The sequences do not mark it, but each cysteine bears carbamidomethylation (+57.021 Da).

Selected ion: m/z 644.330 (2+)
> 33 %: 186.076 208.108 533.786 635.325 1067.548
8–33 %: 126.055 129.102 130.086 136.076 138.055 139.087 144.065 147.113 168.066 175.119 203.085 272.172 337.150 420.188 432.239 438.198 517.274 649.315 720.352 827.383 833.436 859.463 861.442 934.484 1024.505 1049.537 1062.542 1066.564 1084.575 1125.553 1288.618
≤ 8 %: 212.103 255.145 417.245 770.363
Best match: QPQTLASSPR plus O-linked sugar of composition HexNAc1 (+203.079 Da), site not determined
Posterior probability: 0.90
Ion assignments:
175.119: y1
272.172: y2
517.274: y5
859.463: y8
255.145: y2-NH3
208.108: b2-H2O
337.150: b3-NH3
438.198: b4-NH3
138.055: oxonium HexNAc fragment
144.065: oxonium HexNAc fragment
168.066: oxonium HexNAc-2H2O
186.076: oxonium HexNAc-H2O
1084.575: Y0

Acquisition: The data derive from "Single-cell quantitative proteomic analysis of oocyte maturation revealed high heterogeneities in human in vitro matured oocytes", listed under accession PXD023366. The sample under study is from Homo sapiens. Experimental condition: material: oocyte (single cell); time: germinal vesicle stage; treatment: none (immature). Protein cleavage by trypsin. Spectra were recorded on Q Exactive HF using HCD fragmentation.